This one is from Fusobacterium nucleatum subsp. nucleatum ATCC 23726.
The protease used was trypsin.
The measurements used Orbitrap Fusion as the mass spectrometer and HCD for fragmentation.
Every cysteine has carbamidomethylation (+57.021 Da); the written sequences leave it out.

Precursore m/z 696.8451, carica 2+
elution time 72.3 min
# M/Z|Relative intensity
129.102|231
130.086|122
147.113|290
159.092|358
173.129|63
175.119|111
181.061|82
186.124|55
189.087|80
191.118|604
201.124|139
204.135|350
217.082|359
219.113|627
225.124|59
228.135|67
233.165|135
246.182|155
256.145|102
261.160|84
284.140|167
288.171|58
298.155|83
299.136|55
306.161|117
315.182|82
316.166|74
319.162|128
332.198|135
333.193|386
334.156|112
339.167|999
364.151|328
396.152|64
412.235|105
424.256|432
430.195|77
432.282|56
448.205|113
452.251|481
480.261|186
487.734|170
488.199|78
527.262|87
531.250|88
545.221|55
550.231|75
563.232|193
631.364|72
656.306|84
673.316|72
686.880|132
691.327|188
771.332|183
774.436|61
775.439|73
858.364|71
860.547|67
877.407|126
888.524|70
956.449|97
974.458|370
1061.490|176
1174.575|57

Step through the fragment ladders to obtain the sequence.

The precursor ion (m/z 696.8451, charge 2+) has a neutral mass of 1391.676 Da.

y ladder, starting at 19.018 for water plus a proton, read from the C-terminus:
y1 147.113: +128.095 = K
y2 204.135: +57.022 = G
y3 319.162: +115.027 = maybe D
y4 448.205: +129.043 = E
y5 563.232: +115.027 = D
y6 691.327: +128.095 = K
y7 877.407: +186.080 = W
y8 974.458: +97.051 = P
y9 1061.490: +87.032 = S
y10 1174.575: +113.085 = L/I
Taking the last y ion from MH+ leaves 218.11 = possibly A + F (order not shown)

b series | from N-terminus | start H+ (1.007):
b2 219.113: +218.106 = possibly A + F (order not shown)
b3 332.198: +113.085 = L/I

What the steps support is [gap 218.106]LSPWKDE[gap 115.027]GK; they leave the rest open. L is written for L/I.

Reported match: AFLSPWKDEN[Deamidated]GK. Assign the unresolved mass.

AF accounts for the 218.106 gap (calc. 218.106).
N[Deamidated] accounts for the 115.027 gap (calc. 115.027).
The whole peptide comes to 1391.672 Da, against 1391.676 measured.

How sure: 0.99
Peak assignments: [(129.102, "y1-H2O"), (130.086, "y1-NH3"), (147.113, "y1"), (159.092, "immonium W"), (173.129, "internal-LS-CO"), (186.124, "y2-H2O"), (191.118, "a2"), (201.124, "internal-LS"), (204.135, "y2"), (219.113, "b2"), (233.165, "internal-FL-CO"), (256.145, "internal-PW-CO"), (261.160, "internal-FL"), (284.140, "internal-PW"), (315.182, "internal-WK"), (319.162, "y3"), (332.198, "b3"), (412.235, "internal-PWK"), (430.195, "y4-H2O"), (448.205, "y4"), (487.734, "y8²⁺"), (488.199, "internal-KDEN[Deamidated]"), (527.262, "internal-PWKD"), (531.250, "y9²⁺"), (545.221, "y5-H2O"), (563.232, "y5"), (656.306, "internal-PWKDE"), (673.316, "y6-H2O"), (691.327, "y6"), (771.332, "internal-PWKDEN[Deamidated]"), (877.407, "y7"), (956.449, "y8-H2O"), (974.458, "y8"), (1061.490, "y9"), (1174.575, "y10")]